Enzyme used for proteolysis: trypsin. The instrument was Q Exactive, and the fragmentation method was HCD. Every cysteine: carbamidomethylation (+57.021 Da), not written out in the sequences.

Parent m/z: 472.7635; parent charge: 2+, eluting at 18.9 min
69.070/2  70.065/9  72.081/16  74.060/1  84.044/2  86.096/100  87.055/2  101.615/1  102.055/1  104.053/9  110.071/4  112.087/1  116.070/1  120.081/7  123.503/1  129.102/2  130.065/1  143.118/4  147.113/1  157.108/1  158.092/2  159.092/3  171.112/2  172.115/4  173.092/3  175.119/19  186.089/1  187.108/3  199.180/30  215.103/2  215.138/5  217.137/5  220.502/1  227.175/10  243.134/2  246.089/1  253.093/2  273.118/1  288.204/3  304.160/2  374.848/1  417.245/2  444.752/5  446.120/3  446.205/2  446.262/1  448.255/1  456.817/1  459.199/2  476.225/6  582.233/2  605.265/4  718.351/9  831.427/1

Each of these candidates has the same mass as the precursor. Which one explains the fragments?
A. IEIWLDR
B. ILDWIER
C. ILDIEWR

Final answer: B, ILDWIER.

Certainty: 90%
Annotation:
m/z 175.119: y1
m/z 304.160: y2
m/z 417.245: y3
m/z 718.351: y5
m/z 831.427: y6
m/z 227.175: b2
m/z 157.108: y1-H2O
m/z 158.092: y1-NH3
m/z 199.180: a2
m/z 215.138: internal IE-CO
m/z 243.134: internal IE
m/z 84.044: imm. E-H2O
m/z 86.096: imm. L/I
m/z 102.055: imm. E
m/z 112.087: imm. R-NH3
m/z 159.092: imm. W